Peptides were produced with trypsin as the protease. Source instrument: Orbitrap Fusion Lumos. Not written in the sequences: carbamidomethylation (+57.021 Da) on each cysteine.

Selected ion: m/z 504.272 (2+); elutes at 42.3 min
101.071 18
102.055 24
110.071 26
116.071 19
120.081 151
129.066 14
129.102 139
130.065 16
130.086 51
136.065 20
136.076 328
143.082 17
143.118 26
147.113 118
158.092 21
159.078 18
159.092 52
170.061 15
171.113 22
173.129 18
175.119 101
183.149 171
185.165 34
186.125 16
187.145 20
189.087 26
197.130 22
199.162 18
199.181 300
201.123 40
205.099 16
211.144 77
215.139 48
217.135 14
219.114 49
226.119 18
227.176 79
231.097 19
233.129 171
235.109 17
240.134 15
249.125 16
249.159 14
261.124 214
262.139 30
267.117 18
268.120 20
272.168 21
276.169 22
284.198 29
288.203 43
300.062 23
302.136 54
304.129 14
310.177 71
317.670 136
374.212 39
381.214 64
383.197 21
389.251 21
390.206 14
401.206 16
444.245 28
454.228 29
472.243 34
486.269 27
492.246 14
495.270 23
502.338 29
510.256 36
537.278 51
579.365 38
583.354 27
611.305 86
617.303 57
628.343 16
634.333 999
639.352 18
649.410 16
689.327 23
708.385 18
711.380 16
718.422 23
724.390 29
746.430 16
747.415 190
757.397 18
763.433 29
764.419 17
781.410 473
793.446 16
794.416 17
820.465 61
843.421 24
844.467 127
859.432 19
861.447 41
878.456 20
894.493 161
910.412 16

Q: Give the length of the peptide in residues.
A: Residues: 8.

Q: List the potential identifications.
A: YPIPFNTR
Estimated confidence: confident, 99%

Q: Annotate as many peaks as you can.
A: 120.081 = imm F | 136.076 = imm Y | 158.092 = y1-NH3 | 175.119 = y1 | 183.149 = int. PI-CO | 211.144 = int. PI | 233.129 = a2 | 261.124 = b2 | 276.169 = y2 | 317.670 = y5++ | 374.212 = b3 | 390.206 = y3 | 495.270 = prec-H2O++ | 537.278 = y4 | 617.303 = y5-NH3 | 634.333 = y5 | 747.415 = y6 | 844.467 = y7

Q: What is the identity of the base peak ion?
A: The ion y5 gives the peak at m/z 634.333; it corresponds to the last 5 residues (PFNTR), charge 1+.